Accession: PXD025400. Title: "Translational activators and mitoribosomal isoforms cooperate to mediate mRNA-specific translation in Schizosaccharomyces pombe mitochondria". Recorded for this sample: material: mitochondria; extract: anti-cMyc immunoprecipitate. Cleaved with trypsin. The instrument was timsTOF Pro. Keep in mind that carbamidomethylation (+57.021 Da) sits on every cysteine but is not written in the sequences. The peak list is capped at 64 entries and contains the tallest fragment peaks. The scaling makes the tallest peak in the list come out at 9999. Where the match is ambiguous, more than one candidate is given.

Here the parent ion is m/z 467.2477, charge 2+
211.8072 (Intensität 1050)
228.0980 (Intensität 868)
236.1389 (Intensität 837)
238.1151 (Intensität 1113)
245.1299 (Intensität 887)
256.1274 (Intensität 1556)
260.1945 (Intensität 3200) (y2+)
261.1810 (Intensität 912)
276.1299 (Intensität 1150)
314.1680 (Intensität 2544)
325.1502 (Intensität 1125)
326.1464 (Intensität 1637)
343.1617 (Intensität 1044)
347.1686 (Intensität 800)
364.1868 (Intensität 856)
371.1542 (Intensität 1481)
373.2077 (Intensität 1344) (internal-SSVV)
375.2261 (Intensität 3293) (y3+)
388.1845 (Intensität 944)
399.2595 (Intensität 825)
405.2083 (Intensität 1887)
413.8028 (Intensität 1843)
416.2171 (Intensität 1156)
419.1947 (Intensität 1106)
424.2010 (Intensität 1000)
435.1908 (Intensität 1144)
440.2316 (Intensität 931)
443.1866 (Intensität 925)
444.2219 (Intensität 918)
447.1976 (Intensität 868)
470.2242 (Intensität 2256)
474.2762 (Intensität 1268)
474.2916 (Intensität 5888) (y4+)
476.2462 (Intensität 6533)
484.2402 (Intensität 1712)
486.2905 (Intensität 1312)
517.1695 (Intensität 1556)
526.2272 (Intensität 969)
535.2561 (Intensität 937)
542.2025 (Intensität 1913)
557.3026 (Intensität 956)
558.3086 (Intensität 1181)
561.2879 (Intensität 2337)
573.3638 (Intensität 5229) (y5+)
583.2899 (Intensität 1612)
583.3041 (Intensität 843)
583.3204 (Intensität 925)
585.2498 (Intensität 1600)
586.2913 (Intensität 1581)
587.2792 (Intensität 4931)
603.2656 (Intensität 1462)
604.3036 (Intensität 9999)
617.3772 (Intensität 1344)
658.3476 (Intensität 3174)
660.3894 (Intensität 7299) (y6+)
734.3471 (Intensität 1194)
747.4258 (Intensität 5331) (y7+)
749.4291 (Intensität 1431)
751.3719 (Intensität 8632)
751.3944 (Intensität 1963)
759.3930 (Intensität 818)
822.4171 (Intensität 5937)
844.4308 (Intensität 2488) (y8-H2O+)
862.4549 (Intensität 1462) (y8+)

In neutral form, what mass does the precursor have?
M = (m/z − 1.00728) × 2 = 932.481 Da.

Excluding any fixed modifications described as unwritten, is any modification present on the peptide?
Negative.

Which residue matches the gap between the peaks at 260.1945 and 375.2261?
Peak-to-peak difference 115.0316; matches aspartate (D), residue mass 115.0269.

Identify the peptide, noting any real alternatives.
1. ADSSVVDIK (99%)

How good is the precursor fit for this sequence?
Against the calculated m/z of 467.2480, the error is -0.7 ppm.

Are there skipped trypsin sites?
None present.